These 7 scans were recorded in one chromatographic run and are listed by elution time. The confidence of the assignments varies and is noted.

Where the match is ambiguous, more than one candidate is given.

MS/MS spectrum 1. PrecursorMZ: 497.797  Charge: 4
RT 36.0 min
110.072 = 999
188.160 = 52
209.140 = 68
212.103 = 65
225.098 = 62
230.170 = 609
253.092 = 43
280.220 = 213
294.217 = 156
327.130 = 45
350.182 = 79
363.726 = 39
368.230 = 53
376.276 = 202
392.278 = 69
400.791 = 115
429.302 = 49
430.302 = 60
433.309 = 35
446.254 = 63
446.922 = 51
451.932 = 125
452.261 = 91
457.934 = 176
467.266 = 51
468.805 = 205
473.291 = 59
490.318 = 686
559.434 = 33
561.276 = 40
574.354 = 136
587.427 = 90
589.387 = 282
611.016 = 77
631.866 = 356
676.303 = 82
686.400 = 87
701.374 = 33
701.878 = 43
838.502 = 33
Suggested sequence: [TMT6plex]-K[TMT6plex]PVH[Oxidation]PNDHVNK[TMT6plex] (confidence 0.60); else [TMT6plex]-K[TMT6plex]P[Oxidation]VHPNDHVNK[TMT6plex] (confidence 0.10)
These differ only in where the modification sits.
Observed mass: 1987.159 Da
Peak labels, taking the likeliest candidate: {"110.072": "immonium H", "212.103": "internal-PN", "225.098": "internal-DH-CO", "230.170": "tag ion", "253.092": "internal-DH", "294.217": "b1 2+", "327.130": "internal-PND", "350.182": "internal-PVH[Oxidation]", "363.726": "y4 2+", "376.276": "y1", "392.278": "b3 2+", "467.266": "b8 3+", "468.805": "b4 2+", "473.291": "y2-NH3", "490.318": "y2", "559.434": "a1", "561.276": "internal-PVH[Oxidation]PN", "574.354": "b6 2+", "587.427": "b1", "589.387": "y3", "631.866": "b7 2+", "676.303": "internal-PVH[Oxidation]PND", "701.374": "y10 2+", "701.878": "y10 2+ 13C"}

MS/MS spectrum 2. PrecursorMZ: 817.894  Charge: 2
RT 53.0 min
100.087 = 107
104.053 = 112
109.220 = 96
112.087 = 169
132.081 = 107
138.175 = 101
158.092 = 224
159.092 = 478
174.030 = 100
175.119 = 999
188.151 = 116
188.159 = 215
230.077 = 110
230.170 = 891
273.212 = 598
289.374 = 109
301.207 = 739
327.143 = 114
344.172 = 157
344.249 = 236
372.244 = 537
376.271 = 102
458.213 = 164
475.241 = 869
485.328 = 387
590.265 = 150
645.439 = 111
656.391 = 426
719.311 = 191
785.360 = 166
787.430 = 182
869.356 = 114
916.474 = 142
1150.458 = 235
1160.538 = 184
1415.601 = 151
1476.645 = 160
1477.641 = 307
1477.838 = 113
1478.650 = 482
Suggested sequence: [TMT6plex]-AALGNMEEDNWR (confidence 0.99)
Intensity explained: 75%; Bonds covered: 9 of 11; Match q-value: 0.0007; Observed mass: 1633.773 Da
Peak labels: {"104.053": "immonium M", "112.087": "immonium R-NH3", "158.092": "y1-NH3", "159.092": "immonium W", "175.119": "y1", "230.077": "internal-DN", "230.170": "tag ion", "273.212": "a1", "301.207": "b1", "344.172": "y2-NH3", "344.249": "a2", "372.244": "b2", "458.213": "y3-NH3", "475.241": "y3", "485.328": "b3", "590.265": "y4", "656.391": "b5", "719.311": "y5", "787.430": "b6", "916.474": "b7", "1150.458": "y9", "1160.538": "b9"}

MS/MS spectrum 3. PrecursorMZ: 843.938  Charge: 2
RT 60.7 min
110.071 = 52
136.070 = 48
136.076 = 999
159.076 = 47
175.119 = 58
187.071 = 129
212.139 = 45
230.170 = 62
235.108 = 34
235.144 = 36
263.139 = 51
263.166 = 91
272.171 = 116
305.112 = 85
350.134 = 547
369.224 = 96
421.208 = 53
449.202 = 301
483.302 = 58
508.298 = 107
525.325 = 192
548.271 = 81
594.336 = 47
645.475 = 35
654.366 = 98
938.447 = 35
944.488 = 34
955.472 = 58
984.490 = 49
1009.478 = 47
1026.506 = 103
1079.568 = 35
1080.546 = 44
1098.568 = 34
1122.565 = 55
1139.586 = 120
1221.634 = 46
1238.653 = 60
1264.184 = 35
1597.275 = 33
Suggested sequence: DAYVVLAWDEPRPR (confidence 0.99)
Intensity explained: 79%; Bonds covered: 10 of 13; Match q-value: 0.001; Observed mass: 1685.861 Da
Peak labels: {"136.076": "immonium Y", "159.076": "a2", "175.119": "y1", "187.071": "b2", "235.108": "internal-AY", "235.144": "internal-YV-CO", "263.139": "internal-YV", "272.171": "y2", "350.134": "b3", "421.208": "a4", "449.202": "b4", "508.298": "y4-NH3", "525.325": "y4", "548.271": "b5", "654.366": "y5", "938.447": "y7-NH3", "955.472": "y7", "1009.478": "y8-NH3", "1026.506": "y8", "1122.565": "y9-NH3", "1139.586": "y9", "1221.634": "y10-NH3", "1238.653": "y10"}

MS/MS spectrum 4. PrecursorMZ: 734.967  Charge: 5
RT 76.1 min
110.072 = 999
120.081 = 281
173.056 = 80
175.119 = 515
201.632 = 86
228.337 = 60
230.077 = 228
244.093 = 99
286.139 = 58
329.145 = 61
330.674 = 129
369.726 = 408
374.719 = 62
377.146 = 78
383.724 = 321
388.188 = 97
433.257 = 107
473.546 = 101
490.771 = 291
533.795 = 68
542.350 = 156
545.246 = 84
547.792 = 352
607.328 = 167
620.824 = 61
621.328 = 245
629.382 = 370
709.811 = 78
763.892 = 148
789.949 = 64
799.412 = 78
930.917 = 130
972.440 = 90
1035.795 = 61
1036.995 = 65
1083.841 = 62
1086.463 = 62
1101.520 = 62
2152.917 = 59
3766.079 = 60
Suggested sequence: [TMT6plex]-VVNSHVDNFLDGALVLDVDERDQDDEEARR with an M+1 precursor (confidence 0.99)
Intensity explained: 79%; Bonds covered: 15 of 29; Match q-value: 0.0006; Observed mass: 3669.799 Da (M+1 peak)
Peak labels: {"110.072": "immonium H", "120.081": "immonium F", "173.056": "internal-DG", "175.119": "y1", "201.632": "y3 2+", "230.077": "internal-DN", "244.093": "internal-DQ", "286.139": "internal-LDG", "329.145": "internal-VDN", "330.674": "y5 2+", "374.719": "b5-H2O 2+", "377.146": "internal-DNF", "383.724": "b5 2+", "388.188": "y6 2+", "433.257": "b6 2+", "473.546": "y11 3+", "490.771": "b7 2+", "542.350": "b3", "547.792": "b8 2+", "621.328": "b9 2+", "629.382": "b4", "709.811": "y11 2+", "763.892": "b12 2+", "799.412": "b13 2+", "930.917": "y15 2+", "1036.995": "y17 2+"}

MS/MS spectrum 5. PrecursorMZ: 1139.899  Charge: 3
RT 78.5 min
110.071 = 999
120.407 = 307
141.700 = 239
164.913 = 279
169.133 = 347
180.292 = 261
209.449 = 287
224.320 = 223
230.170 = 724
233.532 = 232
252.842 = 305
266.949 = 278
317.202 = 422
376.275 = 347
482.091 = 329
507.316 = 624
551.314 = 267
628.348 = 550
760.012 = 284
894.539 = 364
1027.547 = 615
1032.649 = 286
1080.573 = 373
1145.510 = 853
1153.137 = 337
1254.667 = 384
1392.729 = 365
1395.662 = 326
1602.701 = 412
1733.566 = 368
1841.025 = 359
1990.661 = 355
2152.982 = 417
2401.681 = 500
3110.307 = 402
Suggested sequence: [TMT6plex]-SPVDESGDEVQGGDVPVEHGVAPFFEMK[TMT6plex] with an M+1 precursor (confidence 0.80); else [TMT6plex]-SPVDESGDEVQ[Deamidated]GGDVPVEHGVAPFFEMK[TMT6plex] (confidence 0.10)
The 1 Da shift has two readings: isotope or deamidation.
Observed mass: 3416.675 Da (M+1 peak)
Peak labels, taking the likeliest candidate: {"110.071": "immonium H", "230.170": "tag ion", "317.202": "b1", "376.275": "y1", "507.316": "y2", "628.348": "b4", "1027.547": "y6", "1080.573": "y7-H2O", "1145.510": "b9", "1254.667": "y9"}

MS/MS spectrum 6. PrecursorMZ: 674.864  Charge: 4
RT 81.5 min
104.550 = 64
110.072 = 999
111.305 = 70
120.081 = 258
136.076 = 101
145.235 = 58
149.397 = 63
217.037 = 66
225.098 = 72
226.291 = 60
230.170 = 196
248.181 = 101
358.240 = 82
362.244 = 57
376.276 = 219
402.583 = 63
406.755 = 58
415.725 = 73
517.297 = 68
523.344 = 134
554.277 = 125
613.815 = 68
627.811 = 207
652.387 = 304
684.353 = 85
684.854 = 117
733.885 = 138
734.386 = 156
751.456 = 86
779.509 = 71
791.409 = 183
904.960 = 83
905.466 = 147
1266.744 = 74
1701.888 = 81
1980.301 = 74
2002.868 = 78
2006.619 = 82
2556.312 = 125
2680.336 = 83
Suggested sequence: [TMT6plex]-MSRPEYNFLVNLDHVEFK[TMT6plex] (confidence 0.99)
Intensity explained: 66%; Bonds covered: 10 of 17; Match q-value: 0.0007; Observed mass: 2695.427 Da
Peak labels: {"110.072": "immonium H", "120.081": "immonium F", "136.076": "immonium Y", "230.170": "tag ion", "376.276": "y1", "415.725": "b5 2+", "523.344": "y2", "554.277": "b7 2+", "627.811": "b8 2+", "652.387": "y3", "684.353": "b9 2+", "684.854": "b9 2+ 13C", "733.885": "b10 2+", "734.386": "b10 2+ 13C", "751.456": "y4", "904.960": "b13 2+", "905.466": "b13 2+ 13C"}

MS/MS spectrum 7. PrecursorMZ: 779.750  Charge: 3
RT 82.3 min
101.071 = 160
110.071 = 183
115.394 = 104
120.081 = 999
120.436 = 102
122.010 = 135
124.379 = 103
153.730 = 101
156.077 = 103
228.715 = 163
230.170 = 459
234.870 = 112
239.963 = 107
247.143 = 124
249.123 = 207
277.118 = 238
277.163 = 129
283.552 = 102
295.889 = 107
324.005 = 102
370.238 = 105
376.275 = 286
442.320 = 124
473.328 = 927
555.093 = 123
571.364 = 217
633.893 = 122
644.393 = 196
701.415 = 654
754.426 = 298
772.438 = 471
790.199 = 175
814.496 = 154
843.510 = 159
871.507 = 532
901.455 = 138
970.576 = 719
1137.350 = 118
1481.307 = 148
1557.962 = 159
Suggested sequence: [TMT6plex]-LVEGGSVVFEC[Methylthio]QIGGNPK[TMT6plex] (confidence 0.99)
Intensity explained: 72%; Bonds covered: 10 of 17; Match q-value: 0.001; Observed mass: 2336.228 Da
Peak labels: {"101.071": "immonium Q", "120.081": "immonium F", "230.170": "tag ion", "247.143": "internal-VF", "249.123": "internal-FE-CO", "277.118": "internal-FE", "376.275": "y1", "442.320": "b2", "473.328": "y2", "571.364": "b3", "644.393": "y4", "701.415": "y5", "754.426": "b6-H2O", "772.438": "b6", "814.496": "y6", "843.510": "a7", "871.507": "b7", "970.576": "b8"}

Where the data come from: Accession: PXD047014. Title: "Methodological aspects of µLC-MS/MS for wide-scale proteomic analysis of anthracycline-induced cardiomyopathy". The sample originates from Oryctolagus cuniculus. LV myocardium lysed in SDC/urea, TCEP/MMTS, acetone precipitation, Lys-C/trypsin digestion, TMT 10-plex labelling and pooling, high-pH reversed-phase fractionation, microflow (HALO C18, 1 mm) or nanoflow LC on Q Exactive Plus, positive mode MS2. Recorded for this sample: strain: New Zealand White; material: left ventricular myocardium; tmt channels: daunorubicin-treated and saline control, 3 animals each. Digestion was done with trypsin. The spectra were recorded with HCD fragmentation.